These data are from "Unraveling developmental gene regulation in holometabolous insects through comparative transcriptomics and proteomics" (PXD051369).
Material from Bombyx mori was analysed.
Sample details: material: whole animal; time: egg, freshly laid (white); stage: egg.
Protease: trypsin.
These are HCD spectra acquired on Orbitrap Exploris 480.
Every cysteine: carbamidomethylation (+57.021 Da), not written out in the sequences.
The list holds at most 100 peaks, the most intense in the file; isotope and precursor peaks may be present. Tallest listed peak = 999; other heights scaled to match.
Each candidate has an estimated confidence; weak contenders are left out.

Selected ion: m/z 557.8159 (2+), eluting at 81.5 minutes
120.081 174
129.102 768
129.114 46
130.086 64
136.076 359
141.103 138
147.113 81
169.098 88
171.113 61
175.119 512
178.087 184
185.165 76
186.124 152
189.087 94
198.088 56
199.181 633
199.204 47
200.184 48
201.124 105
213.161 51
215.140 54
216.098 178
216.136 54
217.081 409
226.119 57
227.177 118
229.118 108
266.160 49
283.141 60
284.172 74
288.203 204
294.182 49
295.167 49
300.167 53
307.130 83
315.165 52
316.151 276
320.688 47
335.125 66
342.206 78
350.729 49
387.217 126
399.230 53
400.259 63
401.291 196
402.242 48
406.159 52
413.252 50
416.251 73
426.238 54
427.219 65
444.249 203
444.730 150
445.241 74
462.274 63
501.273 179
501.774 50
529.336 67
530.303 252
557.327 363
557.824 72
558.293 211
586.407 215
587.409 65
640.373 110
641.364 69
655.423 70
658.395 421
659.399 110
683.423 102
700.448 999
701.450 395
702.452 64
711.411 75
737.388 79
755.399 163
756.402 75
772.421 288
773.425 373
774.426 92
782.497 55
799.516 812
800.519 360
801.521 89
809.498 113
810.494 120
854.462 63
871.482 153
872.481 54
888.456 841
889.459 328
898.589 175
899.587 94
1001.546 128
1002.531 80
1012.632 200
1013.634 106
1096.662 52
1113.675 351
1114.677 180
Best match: IIDDKQNLR (almost certain, 99%)
Modified residues: none; Mass error: +2.7 ppm; Explained intensity: 29%; Bond coverage: 8 of 8; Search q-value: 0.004; Taxon: Bombyx mori; Termini: one end was not made by the enzyme; Order not fixed by the main ion series: none
Assignments: 129.114 imm. R, 175.119 y1, 199.181 a2, 200.184 a2 M+1, 227.177 b2, 288.203 y2, 342.206 b3, 387.217 y6++, 402.242 y3, 444.730 y7++, 501.273 y8++, 501.774 y8++ M+1, 530.303 y4, 641.364 y5-NH3, 658.395 y5, 659.399 y5 M+1, 773.425 y6, 774.426 y6 M+1, 888.456 y7, 889.459 y7 M+1, 1001.546 y8